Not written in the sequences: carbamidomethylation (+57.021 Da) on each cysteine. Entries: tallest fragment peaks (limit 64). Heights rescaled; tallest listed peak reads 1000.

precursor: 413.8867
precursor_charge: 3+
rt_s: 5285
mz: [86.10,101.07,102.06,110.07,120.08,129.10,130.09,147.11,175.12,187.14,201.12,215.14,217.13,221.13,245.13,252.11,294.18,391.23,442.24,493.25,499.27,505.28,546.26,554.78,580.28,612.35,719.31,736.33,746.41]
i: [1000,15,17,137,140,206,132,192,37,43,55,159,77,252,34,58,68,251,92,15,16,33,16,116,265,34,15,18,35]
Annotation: {"y1 +K": 147.11, "y2 +F": 294.18, "y3 +P": 391.23, "y4 +N": 505.28, "y6 +QL": 746.41, "y7 2+ +H": 442.24, "y1-H2O": 129.10, "y1-NH3": 130.09, "y9-H2O 2+": 554.78, "a2": 215.14, "internal PF-CO": 217.13, "internal PF": 245.13, "internal NH": 252.11, "internal NHQL": 493.25, "L/I immonium": 86.10, "Q immonium": 101.07, "E immonium": 102.06, "H immonium": 110.07, "F immonium": 120.08}
Interpretation: LENHQLNPFK, confident, 99%
Mods: none; Mass error: -2.0 ppm; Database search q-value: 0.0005; Source protein: Methionine--tRNA ligase (metG, Q88NV7); Residues: 519-528; Taxon: Pseudomonas putida; Order not shown by the fragments: L1-N3, Q5-L6

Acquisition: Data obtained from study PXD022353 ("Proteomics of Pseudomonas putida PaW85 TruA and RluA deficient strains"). Derived from Pseudomonas putida KT2440. The sample: strain: PaW85 (KT2440 isogenic); material: whole cells; genotype: wild type; medium: M9 glucose + casamino acids; time: mid-log phase. Enzyme: trypsin. The instrument used was LTQ Orbitrap XL.